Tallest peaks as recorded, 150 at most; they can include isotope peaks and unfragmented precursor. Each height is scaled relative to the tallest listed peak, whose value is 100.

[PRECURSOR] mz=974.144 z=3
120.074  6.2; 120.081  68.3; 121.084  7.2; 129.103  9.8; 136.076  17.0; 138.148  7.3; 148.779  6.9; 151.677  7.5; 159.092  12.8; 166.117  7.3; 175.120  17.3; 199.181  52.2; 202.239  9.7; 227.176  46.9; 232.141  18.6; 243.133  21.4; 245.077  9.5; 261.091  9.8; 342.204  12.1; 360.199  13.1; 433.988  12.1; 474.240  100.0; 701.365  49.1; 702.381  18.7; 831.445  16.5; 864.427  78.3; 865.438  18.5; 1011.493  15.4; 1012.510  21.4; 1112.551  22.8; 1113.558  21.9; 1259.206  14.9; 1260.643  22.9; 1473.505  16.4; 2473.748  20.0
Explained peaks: y1 at 175.120 | y2 at 232.141 | y3 at 360.199 | y4 at 474.240 | y6 at 701.365 | y7 at 864.427 | y8 at 1011.493 | y9 at 1112.551 | b2 at 227.176 | a2 at 199.181 | internal-IE at 243.133 | internal-DE at 245.077 | internal-IEV at 342.204 | Imm-F at 120.081 | Imm-Y at 136.076 | Imm-F 13C at 121.084 | y9 13C at 1113.558
First choice: LIIEVDEYSSNPTQAFTFYNINQGR with an M+1 precursor 85%; alternatively anything else 15%
Modifications: none
Elemental formula: C131H195N33O43
Intensity explained: 71%
Backbone bonds with an ion: 9 of 24
Species: Homo sapiens
Neutral mass: 2919.410 Da (M+1 peak)
Stretches of unproven order: I3-F16, N20-I21

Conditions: In terms of species, the sample is from Homo sapiens. Proteolysis: trypsin. Tandem mass spectra were obtained by HCD.